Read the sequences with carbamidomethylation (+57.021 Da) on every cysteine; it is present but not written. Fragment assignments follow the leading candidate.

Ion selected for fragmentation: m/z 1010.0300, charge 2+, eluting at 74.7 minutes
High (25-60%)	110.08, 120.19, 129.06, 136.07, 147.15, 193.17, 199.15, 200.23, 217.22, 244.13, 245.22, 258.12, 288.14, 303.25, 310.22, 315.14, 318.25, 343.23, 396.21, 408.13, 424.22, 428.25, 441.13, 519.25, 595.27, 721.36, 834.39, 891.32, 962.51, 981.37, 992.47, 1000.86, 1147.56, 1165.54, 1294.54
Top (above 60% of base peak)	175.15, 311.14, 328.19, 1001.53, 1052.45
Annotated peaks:
175.15,y1 +R
303.25,y2 +K
519.25,y4 +SE
721.36,y6 +SD
834.39,y7 +L
981.37,y8 +F
1052.45,y9 +A
1165.54,y10 +I
1294.54,y11 +E
200.23,b2 +QA
328.19,b3 +Q
441.13,b4 +I
1147.56,y10-H2O
310.22,b3-H2O
311.14,b3-NH3
424.22,b4-NH3
595.27,b6-NH3
1000.86,p-H2O^2
120.19,Imm-F
First choice: QAQINGLEIAFLSDSEKR (prob. 99%)
Mods: none
Elemental formula: C87H143N25O30
Theoretical neutral mass: 2018.0433 Da
Cleavages seen: 12 of 17
Precursor neutral mass: 2018.045 Da

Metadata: Sample organism: Salmonella phage SPN3US. Experimental condition: material: cells; medium: M9CA medium with glucose. The protease used was trypsin. Mass spectrometer: Orbitrap Fusion Lumos. MS2 resolution: low (0.5 m/z tolerance).